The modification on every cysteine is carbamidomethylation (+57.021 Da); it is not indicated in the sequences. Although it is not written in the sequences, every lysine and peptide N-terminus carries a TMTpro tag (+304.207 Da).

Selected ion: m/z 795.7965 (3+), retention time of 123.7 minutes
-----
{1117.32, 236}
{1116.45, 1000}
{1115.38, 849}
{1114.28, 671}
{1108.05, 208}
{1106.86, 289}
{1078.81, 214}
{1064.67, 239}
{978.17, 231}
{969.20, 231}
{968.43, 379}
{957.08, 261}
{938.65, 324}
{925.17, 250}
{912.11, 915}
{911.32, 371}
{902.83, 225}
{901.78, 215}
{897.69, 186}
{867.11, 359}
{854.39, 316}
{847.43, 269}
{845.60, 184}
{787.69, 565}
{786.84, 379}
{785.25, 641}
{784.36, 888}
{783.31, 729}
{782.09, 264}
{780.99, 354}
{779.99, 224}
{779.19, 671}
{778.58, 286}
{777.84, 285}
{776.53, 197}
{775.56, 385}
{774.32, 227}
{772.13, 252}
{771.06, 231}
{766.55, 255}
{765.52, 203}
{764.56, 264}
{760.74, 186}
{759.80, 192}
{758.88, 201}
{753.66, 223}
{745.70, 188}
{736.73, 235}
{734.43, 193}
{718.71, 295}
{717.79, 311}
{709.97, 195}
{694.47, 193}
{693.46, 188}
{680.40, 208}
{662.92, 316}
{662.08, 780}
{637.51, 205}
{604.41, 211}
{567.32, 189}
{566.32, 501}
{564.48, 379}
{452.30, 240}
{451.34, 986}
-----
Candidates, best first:
  NNKIEDLEQEIK	0.99
Chemical formula: C86[13C]21H180N20[15N]6O33
Intensity explained: 20%
Protein's organism: Homo sapiens
Order not fixed by the main ion series: N1-I4, L7-E8
Identified fragments:
451.34	y1
564.48	y2
693.46	y3
1078.81	b4
604.41	b5(2+)
662.08	b6(2+)
783.31	b8(2+)
911.32	b10(2+)
968.43	b11(2+)
452.30	y1 M+1

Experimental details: This sample is of Homo sapiens origin. Sample conditions: strain: HEK293A; material: cells; extract: streptavidin pulldown of biotinylated proteins; multiplexed conditions: Galphaq(Q209L)-TurboID, Galphaq(wild type)-TurboID, TurboID-CaaX control. The digest was prepared with trypsin. Tandem mass spectra were obtained on Orbitrap Fusion by means of CID fragmentation. Fragments were measured at unit resolution, so match them within 0.5 m/z.